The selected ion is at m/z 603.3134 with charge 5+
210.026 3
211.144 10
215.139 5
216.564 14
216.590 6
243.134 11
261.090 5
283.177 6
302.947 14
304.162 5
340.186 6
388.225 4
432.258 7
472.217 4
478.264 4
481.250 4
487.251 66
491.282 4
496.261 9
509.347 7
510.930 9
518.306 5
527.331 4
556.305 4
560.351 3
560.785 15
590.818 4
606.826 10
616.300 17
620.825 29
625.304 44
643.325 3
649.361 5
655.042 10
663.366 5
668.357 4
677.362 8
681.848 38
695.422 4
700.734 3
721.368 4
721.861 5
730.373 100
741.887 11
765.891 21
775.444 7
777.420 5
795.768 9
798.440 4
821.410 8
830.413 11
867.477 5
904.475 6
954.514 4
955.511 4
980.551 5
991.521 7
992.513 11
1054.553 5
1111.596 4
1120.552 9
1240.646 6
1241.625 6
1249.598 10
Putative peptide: PGKLLWGDIMELEAPLEESESQKKER
Posterior probability: 99%
Modifications: none
Share of listed intensity explained: 79%
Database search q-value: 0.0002
Neutral mass: 3011.531 Da
Ions assigned: int PL 211.14, int EL-CO 215.14, int EL 243.13, int ME 261.09, b3 283.18, y2 304.16, int PLE 340.19, y6^2 388.23, y3 432.26, int LWGD 472.22, y12^3 487.25, y8^2 496.26, b5 509.35, y13^3 510.93, b10^2 556.31, y4 560.35, y9^2 560.79, y10-H2O^2 616.30, b11^2 620.83, y10^2 625.30, b12-H2O^2 668.36, b12^2 677.36, y11^2 681.85, b6 695.42, y12-H2O^2 721.37, y12-NH3^2 721.86, y12^2 730.37, b13^2 741.89, y13^2 765.89, y6 775.44, y14-H2O^2 821.41, y14^2 830.41, b8 867.48, y7 904.48, b9 980.55, y8 991.52, b10 1111.60, y9 1120.55, b11 1240.65, y10 1249.60

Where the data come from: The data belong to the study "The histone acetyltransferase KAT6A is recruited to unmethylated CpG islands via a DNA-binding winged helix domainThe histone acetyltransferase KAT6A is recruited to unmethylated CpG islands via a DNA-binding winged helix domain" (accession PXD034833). The sample originates from Homo sapiens. Sample conditions: strain: HEK293; material: cells; extract: FLAG immunoprecipitation. Enzyme used for proteolysis: trypsin. The instrument in this experiment was Q Exactive HF; ions were fragmented by HCD.